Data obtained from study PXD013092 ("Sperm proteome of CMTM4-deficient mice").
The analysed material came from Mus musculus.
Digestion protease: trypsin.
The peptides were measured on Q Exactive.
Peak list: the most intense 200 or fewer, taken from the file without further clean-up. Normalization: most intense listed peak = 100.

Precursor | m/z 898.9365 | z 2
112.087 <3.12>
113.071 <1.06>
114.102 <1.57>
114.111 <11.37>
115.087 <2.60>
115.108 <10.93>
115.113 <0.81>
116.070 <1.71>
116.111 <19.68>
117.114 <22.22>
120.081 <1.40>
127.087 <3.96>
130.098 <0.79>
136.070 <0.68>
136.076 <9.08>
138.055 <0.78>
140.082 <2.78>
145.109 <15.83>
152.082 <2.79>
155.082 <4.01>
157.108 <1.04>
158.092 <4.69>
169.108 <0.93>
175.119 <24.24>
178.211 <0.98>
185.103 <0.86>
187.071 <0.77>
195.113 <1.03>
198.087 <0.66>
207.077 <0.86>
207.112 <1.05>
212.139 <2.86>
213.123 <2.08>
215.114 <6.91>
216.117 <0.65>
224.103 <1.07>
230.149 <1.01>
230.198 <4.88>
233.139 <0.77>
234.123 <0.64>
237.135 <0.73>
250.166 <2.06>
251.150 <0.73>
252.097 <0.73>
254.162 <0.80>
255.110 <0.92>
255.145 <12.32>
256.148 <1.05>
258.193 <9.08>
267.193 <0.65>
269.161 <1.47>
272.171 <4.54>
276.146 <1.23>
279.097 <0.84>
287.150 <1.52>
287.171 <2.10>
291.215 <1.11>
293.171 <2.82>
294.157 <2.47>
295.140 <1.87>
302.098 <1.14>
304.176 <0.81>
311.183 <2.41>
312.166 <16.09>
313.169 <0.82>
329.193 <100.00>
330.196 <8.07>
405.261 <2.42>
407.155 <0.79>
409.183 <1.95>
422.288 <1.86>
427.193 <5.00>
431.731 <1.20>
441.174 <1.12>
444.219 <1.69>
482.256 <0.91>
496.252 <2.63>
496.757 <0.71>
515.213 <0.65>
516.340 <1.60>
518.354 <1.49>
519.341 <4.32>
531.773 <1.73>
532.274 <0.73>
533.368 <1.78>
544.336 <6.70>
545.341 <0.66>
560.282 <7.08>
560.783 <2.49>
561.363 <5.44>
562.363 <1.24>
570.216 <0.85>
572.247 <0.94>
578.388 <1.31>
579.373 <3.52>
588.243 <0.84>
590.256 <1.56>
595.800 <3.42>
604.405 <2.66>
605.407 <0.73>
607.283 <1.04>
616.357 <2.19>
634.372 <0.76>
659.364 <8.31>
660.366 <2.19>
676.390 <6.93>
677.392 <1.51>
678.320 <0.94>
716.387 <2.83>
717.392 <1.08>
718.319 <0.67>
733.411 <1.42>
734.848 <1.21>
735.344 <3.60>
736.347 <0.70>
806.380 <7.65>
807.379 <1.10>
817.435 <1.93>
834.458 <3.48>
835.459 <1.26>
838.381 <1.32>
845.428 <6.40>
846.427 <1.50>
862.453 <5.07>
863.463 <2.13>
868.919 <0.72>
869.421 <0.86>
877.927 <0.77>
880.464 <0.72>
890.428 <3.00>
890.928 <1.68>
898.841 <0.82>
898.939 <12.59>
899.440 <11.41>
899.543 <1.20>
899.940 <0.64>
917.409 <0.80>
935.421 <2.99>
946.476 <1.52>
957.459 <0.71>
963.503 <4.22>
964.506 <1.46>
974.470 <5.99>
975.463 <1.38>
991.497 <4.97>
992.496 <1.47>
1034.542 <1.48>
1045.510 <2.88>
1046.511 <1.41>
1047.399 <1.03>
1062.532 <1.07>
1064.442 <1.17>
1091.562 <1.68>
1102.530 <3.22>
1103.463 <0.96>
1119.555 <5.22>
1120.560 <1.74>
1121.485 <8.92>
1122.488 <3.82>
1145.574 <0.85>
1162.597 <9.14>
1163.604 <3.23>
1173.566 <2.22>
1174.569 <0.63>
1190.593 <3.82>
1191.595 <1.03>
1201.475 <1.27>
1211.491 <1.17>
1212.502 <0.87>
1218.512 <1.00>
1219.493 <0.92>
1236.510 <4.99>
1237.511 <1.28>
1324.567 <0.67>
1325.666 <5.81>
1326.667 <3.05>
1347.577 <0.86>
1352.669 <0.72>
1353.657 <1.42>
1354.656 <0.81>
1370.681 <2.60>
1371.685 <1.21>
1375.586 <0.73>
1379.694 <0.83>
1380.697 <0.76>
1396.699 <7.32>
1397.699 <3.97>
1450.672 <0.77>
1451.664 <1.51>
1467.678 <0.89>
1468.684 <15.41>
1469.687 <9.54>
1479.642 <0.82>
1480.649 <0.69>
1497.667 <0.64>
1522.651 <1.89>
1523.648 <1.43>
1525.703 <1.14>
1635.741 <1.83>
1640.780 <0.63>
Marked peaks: 175.119 y1, 272.171 y2, 329.193 y3, 444.219 y4, 607.283 y5, 678.320 y6, 735.344 y7, 806.380 y8, 935.421 y9, 1121.485 y11, 1236.510 y12, 258.193 b1, 405.261 b2, 561.363 b3, 676.390 b4, 733.411 b5, 862.453 b6, 991.497 b7, 496.252 b7^2, 1062.532 b8, 531.773 b8^2, 1119.555 b9, 560.282 b9^2, 1190.593 b10, 595.800 b10^2, 1353.657 b11, 1468.684 b12, 734.848 b12^2, 1525.703 b13, 157.108 y1-H2O, 158.092 y1-NH3, 254.162 y2-H2O, 255.145 y2-NH3, 311.183 y3-H2O, 312.166 y3-NH3, 427.193 y4-NH3, 590.256 y5-NH3, 718.319 y7-NH3, 917.409 y9-H2O, 1218.512 y12-H2O, 1219.493 y12-NH3, 1375.586 y13-NH3, 1522.651 y14-NH3, 544.336 b3-NH3, 659.364 b4-NH3, 716.387 b5-NH3, 845.428 b6-NH3, 974.470 b7-NH3, 1045.510 b8-NH3, 1102.530 b9-NH3, 1173.566 b10-NH3, 1450.672 b12-H2O, 1451.664 b12-NH3, 230.198 a1, 533.368 a3, 834.458 a6, 963.503 a7, 1034.542 a8, 1091.562 a9, 1162.597 a10, 1325.666 a11, 890.428 prec-NH3^2, 898.939 prec^2, 127.087 int GP-CO, 155.082 int GP, 187.071 int GE, 279.097 int YD, 302.098 int DGE, 304.176 int FR, 407.155 int GAYD, 112.087 imm. R-NH3, 120.081 imm. F, 136.076 imm. Y, 145.109 cleaved tag, 114.102 tag reporter, 114.111 tag reporter, 115.108 tag reporter, 115.113 tag reporter, 116.111 tag reporter, 117.114 tag reporter, 256.148 y2-NH3 isotope, 313.169 y3-NH3 isotope, 330.196 y3 isotope, 496.757 b7^2 isotope, 532.274 b8^2 isotope, 545.341 b3-NH3 isotope, 560.783 b9^2 isotope, 562.363 b3 isotope, 660.366 b4-NH3 isotope, 677.392 b4 isotope, 717.392 b5-NH3 isotope, 736.347 y7 isotope, 807.379 y8 isotope, 835.459 a6 isotope, 846.427 b6-NH3 isotope, 863.463 b6 isotope, 890.928 prec-NH3^2 isotope, 899.440 prec^2 isotope, 899.940 prec^2 2nd isotope, 964.506 a7 isotope, 992.496 b7 isotope, 1046.511 b8-NH3 isotope, 1120.560 b9 isotope, 1122.488 y11 isotope, 1163.604 a10 isotope, 1174.569 b10-NH3 isotope, 1191.595 b10 isotope, 1237.511 y12 isotope, 1326.667 a11 isotope, 1354.656 b11 isotope, 1469.687 b12 isotope, 1523.648 y14-NH3 isotope
Candidate: (+144.10)-IFRDGEEAGAYDGPR (99%)
PTMs: an iTRAQ 4-plex tag on the N-terminus
Precursor mass error: -1.5 ppm
Cleavages seen: 14 of 14
From protein: Protein disulfide-isomerase A3 (Pdia3, P27773)
Residues: 105-119
Taxon: Mus musculus
Precursor neutral mass: 1795.858 Da